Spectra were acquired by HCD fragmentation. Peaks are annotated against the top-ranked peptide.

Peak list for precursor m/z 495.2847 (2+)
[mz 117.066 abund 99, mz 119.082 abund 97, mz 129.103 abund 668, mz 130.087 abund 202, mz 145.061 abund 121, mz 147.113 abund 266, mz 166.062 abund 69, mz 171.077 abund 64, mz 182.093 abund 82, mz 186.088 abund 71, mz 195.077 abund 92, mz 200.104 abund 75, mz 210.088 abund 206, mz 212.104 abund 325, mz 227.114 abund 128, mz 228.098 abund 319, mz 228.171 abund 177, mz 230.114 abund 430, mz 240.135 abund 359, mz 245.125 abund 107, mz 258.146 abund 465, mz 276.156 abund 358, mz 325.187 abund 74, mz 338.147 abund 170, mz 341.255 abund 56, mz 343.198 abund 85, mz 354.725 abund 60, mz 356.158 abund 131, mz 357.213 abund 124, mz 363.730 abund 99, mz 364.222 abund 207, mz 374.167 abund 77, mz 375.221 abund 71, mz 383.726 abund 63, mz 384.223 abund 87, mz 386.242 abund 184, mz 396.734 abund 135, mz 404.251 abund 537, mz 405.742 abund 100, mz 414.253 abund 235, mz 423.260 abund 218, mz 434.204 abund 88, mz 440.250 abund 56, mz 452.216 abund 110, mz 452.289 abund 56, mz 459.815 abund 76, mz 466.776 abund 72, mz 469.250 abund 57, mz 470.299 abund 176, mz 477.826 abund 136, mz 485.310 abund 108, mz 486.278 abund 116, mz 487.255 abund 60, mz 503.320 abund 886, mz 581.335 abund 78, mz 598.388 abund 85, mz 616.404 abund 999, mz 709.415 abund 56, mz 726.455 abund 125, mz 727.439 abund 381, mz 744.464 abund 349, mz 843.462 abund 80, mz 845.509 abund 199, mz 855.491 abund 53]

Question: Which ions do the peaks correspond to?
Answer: y1 +K = 147.113, y2 +E = 276.156, y3 +K = 404.251, y4 +V = 503.320, y5 +L = 616.404, y6 +Q = 744.464, y7 +T = 845.509, y7^2 = 423.260, b1 +[Carbamyl]-T = 145.061, b3 +TQ = 374.167, b4 +L = 487.255, b7 +VKE = 843.462, y1-H2O = 129.103, y1-NH3 = 130.087, y2-H2O = 258.146, y3-H2O = 386.242, y4-H2O = 485.310, y5-H2O = 598.388, y6-H2O = 726.455, y6-NH3 = 727.439, y6-H2O^2 = 363.730, y6-NH3^2 = 364.222, y7-H2O^2 = 414.253, b2-H2O = 228.098, b3-H2O = 356.158, a1 = 117.066, precursor-H2O^2 = 486.278, TQ-H2O internal = 212.104, VK internal = 228.171, TQ internal = 230.114, TQL-H2O internal = 325.187, LVK internal = 341.255, TQL internal = 343.198, VKE internal = 357.213, LVKE internal = 470.299

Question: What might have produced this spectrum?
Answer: [Carbamyl]-TTQLVKEK (prob. 99%)